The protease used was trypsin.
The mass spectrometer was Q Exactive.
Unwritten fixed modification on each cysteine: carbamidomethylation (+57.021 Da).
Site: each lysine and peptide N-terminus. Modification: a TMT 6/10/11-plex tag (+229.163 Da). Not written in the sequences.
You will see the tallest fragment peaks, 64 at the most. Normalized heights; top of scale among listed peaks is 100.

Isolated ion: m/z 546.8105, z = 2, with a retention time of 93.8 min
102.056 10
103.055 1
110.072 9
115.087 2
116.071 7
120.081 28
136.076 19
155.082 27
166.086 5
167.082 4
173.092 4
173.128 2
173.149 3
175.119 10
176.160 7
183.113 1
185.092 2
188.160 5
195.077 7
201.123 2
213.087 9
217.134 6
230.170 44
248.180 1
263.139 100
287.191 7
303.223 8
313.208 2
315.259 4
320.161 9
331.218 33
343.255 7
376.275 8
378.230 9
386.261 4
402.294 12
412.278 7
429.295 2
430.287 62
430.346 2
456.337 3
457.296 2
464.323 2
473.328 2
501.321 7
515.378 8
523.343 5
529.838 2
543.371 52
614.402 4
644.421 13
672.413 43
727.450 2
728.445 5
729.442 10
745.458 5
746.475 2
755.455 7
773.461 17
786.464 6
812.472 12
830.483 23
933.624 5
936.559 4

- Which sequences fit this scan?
  TVLETGPF
Confidence: 0.99

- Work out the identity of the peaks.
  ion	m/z
y1 +F	166.086
y2 +P	263.139
y3 +G	320.161
b1 +T	331.218
b2 +V	430.287
b3 +L	543.371
b4 +E	672.413
b5 +T	773.461
b6 +G	830.483
b2-H2O	412.278
b5-H2O	755.455
b6-H2O	812.472
a1	303.223
a2	402.294
a3	515.378
a4	644.421
int GP	155.082
immonium E	102.056
immonium F	120.081
intact tag	230.170

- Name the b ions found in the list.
  b1, b2, b3, b4, b5 and b6.

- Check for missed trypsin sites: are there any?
  None were missed.